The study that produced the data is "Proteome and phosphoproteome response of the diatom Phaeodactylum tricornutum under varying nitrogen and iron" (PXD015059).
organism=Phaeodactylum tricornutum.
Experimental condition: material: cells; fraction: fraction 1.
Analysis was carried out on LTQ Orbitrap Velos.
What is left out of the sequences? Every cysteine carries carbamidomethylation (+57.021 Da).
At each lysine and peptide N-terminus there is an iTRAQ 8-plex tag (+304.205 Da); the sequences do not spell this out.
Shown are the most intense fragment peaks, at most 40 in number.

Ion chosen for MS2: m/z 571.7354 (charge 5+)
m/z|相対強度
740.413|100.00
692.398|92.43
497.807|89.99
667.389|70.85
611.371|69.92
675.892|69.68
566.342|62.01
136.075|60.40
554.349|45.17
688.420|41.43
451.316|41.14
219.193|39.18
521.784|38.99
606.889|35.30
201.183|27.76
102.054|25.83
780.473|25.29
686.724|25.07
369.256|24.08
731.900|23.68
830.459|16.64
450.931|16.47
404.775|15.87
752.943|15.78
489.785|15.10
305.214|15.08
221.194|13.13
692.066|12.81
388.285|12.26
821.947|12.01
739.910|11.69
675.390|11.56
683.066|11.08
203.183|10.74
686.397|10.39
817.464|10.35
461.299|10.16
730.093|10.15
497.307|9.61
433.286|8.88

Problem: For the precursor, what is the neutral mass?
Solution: First m/z − 1.00728, then × 5: 2853.641 Da.

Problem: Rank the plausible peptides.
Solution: KAGELNEEYKLTDK 0.99

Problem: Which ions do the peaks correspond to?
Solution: 451.316: y1, 566.342: y2, 667.389: y3, 780.473: y4, 606.889: y5^2+, 688.420: y6^2+, 752.943: y7^2+, 817.464: y8^2+, 369.256: b1^2+, 404.775: b2^2+, 433.286: b3^2+, 497.807: b4^2+, 554.349: b5^2+, 611.371: b6^2+, 675.892: b7^2+, 740.413: b8^2+, 821.947: b9^2+, 692.398: b10^3+, 730.093: b11^3+, 731.900: b8-NH3^2+, 102.054: immonium E, 136.075: immonium Y, 305.214: intact tag

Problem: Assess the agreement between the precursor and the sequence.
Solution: Calc. m/z 571.7377, error -4.1 ppm.

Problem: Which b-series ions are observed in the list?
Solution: b1, b2, b3, b4, b5, b6, b7, b8, b9, b10 and b11.

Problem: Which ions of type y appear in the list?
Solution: y1, y2, y3, y4, y5, y6, y7 and y8.

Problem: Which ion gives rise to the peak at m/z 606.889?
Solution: The signal at m/z 606.889 corresponds to y5^2+, namely the last 5 residues (KLTDK), charge 2+.